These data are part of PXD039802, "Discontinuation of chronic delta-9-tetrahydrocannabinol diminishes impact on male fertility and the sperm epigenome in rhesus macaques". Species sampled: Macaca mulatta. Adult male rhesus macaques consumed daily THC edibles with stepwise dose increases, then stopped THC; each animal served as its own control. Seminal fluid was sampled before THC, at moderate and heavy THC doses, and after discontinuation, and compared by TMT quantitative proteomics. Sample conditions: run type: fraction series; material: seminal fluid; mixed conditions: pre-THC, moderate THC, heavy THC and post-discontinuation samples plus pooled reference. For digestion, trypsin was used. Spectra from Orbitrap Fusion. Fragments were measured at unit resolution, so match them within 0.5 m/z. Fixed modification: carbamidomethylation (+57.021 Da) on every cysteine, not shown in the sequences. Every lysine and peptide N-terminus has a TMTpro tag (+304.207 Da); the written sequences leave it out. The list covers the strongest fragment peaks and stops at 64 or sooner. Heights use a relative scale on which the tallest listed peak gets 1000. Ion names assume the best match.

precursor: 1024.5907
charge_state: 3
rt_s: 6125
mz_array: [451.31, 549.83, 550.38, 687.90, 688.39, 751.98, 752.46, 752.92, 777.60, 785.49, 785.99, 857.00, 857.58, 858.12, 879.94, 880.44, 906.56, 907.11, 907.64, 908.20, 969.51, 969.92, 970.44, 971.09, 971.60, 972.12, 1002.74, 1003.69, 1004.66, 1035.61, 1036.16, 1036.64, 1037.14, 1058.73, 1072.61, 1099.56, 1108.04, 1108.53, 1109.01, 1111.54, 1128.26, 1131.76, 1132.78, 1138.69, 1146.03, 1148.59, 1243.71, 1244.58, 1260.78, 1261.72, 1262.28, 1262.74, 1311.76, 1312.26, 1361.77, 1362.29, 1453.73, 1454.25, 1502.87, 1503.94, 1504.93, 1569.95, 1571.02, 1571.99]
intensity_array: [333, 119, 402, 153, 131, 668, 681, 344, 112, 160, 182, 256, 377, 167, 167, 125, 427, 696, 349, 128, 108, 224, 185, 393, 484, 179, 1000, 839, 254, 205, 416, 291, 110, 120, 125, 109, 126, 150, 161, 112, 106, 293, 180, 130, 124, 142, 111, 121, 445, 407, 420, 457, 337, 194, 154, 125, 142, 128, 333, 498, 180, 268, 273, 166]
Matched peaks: 451.31 -> y1 +K, 550.38 -> y2 +V, 777.60 -> y4 +NL, 1002.74 -> y6 +PQ, 1131.76 -> y7 +E, 1260.78 -> y8 +E, 1569.95 -> y11 +PLV, 785.49 -> y11 2+, 549.83 -> b4 2+, 687.90 -> b6 2+ +EF, 1502.87 -> b7 +Q, 751.98 -> b7 2+, 857.00 -> b9 2+ +PL, 906.56 -> b10 2+ +V, 971.09 -> b11 2+ +E, 1035.61 -> b12 2+ +E, 1148.59 -> b14 2+ +PQ, 1243.71 -> y8-NH3, 1132.78 -> y7 isotope, 1571.02 -> y11 isotope
Possible identities:
1. KVFDEFQPLVEEPQNLVK: 99%
Modified residues: only the fixed ones | Calculated monoisotopic mass: 3070.7525 Da | Mass error: -0.7 ppm | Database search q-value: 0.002 | Neutral mass: 3070.750 Da | Cleavage: one end was not made by the enzyme